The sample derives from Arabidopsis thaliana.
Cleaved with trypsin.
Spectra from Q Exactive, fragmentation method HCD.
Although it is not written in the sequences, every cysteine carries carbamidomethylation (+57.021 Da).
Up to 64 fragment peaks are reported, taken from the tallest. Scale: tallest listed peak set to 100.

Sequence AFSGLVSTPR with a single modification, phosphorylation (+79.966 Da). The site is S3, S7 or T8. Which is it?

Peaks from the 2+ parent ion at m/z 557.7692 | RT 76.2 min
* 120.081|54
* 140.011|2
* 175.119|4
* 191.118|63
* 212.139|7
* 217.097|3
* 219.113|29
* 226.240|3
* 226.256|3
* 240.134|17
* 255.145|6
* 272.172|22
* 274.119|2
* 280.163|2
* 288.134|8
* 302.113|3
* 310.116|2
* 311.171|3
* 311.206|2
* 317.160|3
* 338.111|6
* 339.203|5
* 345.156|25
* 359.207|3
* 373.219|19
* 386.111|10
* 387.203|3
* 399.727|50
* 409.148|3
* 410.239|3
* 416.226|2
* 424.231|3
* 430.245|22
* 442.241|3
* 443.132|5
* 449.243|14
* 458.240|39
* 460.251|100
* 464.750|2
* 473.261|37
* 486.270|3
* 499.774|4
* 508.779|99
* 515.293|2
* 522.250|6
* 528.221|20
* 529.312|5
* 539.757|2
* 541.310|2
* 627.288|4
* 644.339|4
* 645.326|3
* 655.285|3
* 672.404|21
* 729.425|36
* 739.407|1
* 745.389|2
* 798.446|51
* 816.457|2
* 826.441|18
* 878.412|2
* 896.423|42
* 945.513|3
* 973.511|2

The modification sits at S3, so the peptide is AFS[Phospho]GLVSTPR. The ion evidence from y(4) at 460.251, y(6) at 672.404 and y(7) at 729.425 matches a modified S3 and not a modification on S7. When tested against y(4) at 460.251, y(6) at 672.404 and y(7) at 729.425, the placement at S3 holds and the placement at T8 does not.

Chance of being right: 99%
Explained peaks:
* 460.251 = y(4)
* 508.779 = precursor-H3PO4^2
* 191.118 = a(2)
* 120.081 = immonium F
* 798.446 = y(8)-H3PO4
* 399.727 = y(8)-H3PO4^2
* 896.423 = y(8)
* 458.240 = b(5)-H3PO4
* 473.261 = y(9)-H3PO4^2
* 729.425 = y(7)
* 219.113 = b(2)
* 345.156 = b(4)-H3PO4
* 272.172 = y(2)
* 672.404 = y(6)
* 373.219 = y(3)
* 386.111 = b(3)
* 288.134 = b(3)-H3PO4
* 338.111 = int(S[Phospho]GL)
* 255.145 = y(2)-NH3
* 522.250 = y(9)^2
* 443.132 = b(4)
* 175.119 = y(1)
* 627.288 = a(6)
* 644.339 = b(7)-H3PO4
* 655.285 = b(6)
* 945.513 = y(9)-H3PO4
* 442.241 = y(4)-H2O
* 745.389 = b(8)-H3PO4
* 541.310 = y(5)-H2O
* 878.412 = y(8)-H2O
* 280.163 = y(5)^2